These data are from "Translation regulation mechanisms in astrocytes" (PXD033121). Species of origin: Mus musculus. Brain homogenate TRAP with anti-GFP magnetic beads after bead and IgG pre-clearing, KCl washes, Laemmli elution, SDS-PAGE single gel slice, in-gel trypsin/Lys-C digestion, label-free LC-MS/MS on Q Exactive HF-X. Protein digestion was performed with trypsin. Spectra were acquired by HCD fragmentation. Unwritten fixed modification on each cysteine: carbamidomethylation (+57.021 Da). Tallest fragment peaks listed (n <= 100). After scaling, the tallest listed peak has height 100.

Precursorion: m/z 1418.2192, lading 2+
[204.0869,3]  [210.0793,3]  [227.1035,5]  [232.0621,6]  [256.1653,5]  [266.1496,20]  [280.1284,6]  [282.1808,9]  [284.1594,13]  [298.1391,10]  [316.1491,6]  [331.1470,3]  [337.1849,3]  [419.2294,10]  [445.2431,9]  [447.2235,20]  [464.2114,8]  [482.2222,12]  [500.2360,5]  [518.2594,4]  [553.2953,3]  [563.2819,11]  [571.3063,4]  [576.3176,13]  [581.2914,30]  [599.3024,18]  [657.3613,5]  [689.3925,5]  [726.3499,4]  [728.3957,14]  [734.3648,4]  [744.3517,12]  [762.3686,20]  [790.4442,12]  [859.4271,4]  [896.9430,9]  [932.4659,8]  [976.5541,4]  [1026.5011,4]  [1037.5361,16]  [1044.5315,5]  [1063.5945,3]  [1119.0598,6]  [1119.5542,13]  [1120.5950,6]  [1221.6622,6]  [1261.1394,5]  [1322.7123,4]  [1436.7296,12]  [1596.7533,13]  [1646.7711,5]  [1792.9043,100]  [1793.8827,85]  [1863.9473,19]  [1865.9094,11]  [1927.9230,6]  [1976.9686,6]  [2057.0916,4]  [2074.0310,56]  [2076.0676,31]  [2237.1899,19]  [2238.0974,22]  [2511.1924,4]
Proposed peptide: [Acetyl]-TTAPSVYPLAPVCGGTTGSSVTLGCLVK
How sure: 0.85
Molecular formula: C123H203N31O41S2
Explained intensity: 64%
Cleavages seen: 17 of 27
Measured neutral mass: 2834.424 Da
Peaks accounted for: 227.1035 = b(2)-H2O, 266.1496 = internal PSV-H2O, 282.1808 = internal PLA, 284.1594 = internal PSV, 298.1391 = b(3)-H2O, 316.1491 = b(3), 445.2431 = internal YPLA, 447.2235 = internal PSVY, 482.2222 = b(5)-H2O, 500.2360 = b(5), 571.3063 = a(6), 576.3176 = y(5), 581.2914 = b(6)-H2O, 599.3024 = b(6), 657.3613 = internal PSVYPL, 689.3925 = y(6), 744.3517 = b(7)-H2O, 762.3686 = b(7), 790.4442 = y(7), 859.4271 = b(8), 896.9430 = y(18) 2+, 932.4659 = y(19) 2+, 976.5541 = y(9), 1037.5361 = y(21) 2+, 1063.5945 = y(10), 1119.0598 = y(22) 2+, 1119.5542 = y(22) 2+ 13C, 1120.5950 = y(11), 1221.6622 = y(12), 1322.7123 = y(13), 1436.7296 = y(15), 1596.7533 = y(16), 1792.9043 = y(18), 1863.9473 = y(19), 2074.0310 = y(21)